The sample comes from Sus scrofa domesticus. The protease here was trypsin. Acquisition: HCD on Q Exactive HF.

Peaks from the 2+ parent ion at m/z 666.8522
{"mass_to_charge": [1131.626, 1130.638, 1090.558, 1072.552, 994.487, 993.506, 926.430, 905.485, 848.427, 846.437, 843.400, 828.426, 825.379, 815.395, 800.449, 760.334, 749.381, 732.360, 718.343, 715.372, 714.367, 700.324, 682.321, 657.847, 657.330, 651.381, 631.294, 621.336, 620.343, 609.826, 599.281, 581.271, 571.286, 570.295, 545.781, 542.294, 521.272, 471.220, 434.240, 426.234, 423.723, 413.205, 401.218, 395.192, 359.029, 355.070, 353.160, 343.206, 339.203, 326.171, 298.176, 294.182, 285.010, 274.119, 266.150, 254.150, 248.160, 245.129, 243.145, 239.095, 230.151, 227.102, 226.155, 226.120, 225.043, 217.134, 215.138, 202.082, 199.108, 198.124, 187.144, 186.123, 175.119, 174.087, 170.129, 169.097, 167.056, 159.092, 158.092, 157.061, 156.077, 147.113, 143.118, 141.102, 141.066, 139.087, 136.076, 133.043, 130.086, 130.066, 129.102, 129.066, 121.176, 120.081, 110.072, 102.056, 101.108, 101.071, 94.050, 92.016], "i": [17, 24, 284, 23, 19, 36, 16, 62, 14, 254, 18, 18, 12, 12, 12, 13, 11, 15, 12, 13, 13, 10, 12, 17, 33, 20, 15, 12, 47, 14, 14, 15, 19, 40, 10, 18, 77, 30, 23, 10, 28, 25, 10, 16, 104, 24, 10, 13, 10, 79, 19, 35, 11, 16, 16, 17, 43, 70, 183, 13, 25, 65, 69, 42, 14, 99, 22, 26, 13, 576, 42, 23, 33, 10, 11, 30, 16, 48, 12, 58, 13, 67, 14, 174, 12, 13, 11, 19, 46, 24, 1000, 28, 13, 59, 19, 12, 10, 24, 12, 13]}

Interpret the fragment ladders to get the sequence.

Precursor m/z = 666.8522, charge = 2+, neutral mass = 1331.690 Da.

y ladder from the C-terminus, baseline water + proton = 19.018:
y1 147.113: +128.095 = K
y2 248.160: +101.047 = T
y3 434.240: +186.080 = W
y4 521.272: +87.032 = S
y5 620.343: +99.071 = V
y6 749.381: +129.038 = E
y7 846.437: +97.056 = P
y8 993.506: +147.069 = F
y9 1090.558: +97.052 = P
Difference between MH+ and the last y ion: 242.14 = a gap, perhaps E + L/I, or K + N

From these steps alone: {242.14}PFPEVSWTK.

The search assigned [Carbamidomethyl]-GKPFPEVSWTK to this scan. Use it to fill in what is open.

242.14 = [Carbamidomethyl]-GK (calculated 242.138)
Its calculated mass is 1331.687 Da, and the precursor gives 1331.690.

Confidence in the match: fairly confident
Annotation:
101.108 → Imm-K
102.056 → Imm-E
120.081 → Imm-F
129.102 → y(1)-H2O
130.086 → y(1)-NH3
147.113 → y(1)
159.092 → Imm-W
226.120 → b(2)-NH3
230.151 → y(2)-H2O
243.145 → b(2)
248.160 → y(2)
326.171 → PEV internal
413.205 → PEVS internal
423.723 → y(7)^2
434.240 → y(3)
521.272 → y(4)
545.781 → y(9)^2
570.295 → PFPEV internal
599.281 → PEVSW internal
609.826 → y(10)^2
620.343 → y(5)
657.847 → parent-H2O^2
732.360 → y(6)-NH3
749.381 → y(6)
828.426 → y(7)-H2O
846.437 → y(7)
993.506 → y(8)
1072.552 → y(9)-H2O
1090.558 → y(9)